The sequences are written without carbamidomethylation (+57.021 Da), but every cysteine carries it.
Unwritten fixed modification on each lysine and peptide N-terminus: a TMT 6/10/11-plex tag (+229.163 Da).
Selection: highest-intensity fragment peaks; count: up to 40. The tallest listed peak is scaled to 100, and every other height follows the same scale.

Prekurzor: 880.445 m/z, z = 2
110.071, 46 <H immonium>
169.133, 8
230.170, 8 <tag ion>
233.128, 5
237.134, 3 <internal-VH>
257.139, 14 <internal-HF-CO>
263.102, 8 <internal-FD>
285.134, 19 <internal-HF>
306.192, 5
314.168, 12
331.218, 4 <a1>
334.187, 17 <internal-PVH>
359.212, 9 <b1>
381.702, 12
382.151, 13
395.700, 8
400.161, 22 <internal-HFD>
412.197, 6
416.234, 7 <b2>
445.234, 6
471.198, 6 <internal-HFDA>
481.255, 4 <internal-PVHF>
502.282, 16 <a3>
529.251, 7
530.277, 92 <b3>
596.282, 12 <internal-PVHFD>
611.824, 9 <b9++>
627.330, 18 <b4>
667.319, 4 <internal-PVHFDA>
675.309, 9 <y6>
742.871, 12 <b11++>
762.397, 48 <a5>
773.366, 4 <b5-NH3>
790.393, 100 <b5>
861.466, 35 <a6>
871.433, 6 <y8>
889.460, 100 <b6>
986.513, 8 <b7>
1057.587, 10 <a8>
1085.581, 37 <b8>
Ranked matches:
1) EGNPYVPVHFDASV [99%]
Cleavages seen: 10 of 13 | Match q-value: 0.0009 | Protein match: Ribonuclease pancreatic (RNASE1, P61823) | Species: Bos taurus | Precursor neutral mass: 1758.875 Da | Peptide ends: one end was not made by the enzyme

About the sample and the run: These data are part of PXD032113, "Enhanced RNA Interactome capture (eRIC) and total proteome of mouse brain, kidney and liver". Species of origin: Mus musculus. Sample conditions: strain: C57BL/6J; genotype: wild type. Peptides were produced with trypsin as the protease. The data come from Orbitrap Fusion Lumos.